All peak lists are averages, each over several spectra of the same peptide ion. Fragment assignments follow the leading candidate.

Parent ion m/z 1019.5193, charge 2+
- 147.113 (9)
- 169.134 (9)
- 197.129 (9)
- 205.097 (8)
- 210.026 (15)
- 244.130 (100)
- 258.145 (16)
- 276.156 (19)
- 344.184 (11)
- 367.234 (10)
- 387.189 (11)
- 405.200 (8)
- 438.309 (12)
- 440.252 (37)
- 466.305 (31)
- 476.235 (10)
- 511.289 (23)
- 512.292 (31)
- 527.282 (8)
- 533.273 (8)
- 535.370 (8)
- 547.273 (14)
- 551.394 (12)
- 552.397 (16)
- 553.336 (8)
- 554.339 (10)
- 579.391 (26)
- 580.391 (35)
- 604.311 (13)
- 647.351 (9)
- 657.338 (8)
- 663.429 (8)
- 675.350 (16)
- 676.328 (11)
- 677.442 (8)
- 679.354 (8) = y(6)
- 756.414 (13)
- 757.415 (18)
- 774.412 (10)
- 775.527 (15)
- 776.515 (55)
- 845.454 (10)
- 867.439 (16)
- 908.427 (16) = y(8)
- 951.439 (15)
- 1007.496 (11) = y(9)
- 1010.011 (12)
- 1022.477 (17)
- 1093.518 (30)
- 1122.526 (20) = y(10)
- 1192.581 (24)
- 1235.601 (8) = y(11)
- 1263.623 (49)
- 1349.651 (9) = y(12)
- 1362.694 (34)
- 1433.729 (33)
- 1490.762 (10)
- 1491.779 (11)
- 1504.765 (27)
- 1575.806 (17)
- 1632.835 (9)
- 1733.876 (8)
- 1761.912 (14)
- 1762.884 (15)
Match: LDFC(+210.20)NLDVNDTAAFNR
Estimated confidence: 0.90
Next best: none close
Modified residues: myristoylation on C4 | Formula: C92H144N22O28S | Theoretical neutral mass: 2037.0241 Da | Residues the ladder does not order: L1-C4, N9-D10, T11-R16

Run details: Sample organism: Escherichia coli. The technique used to fragment the peptides was HCD.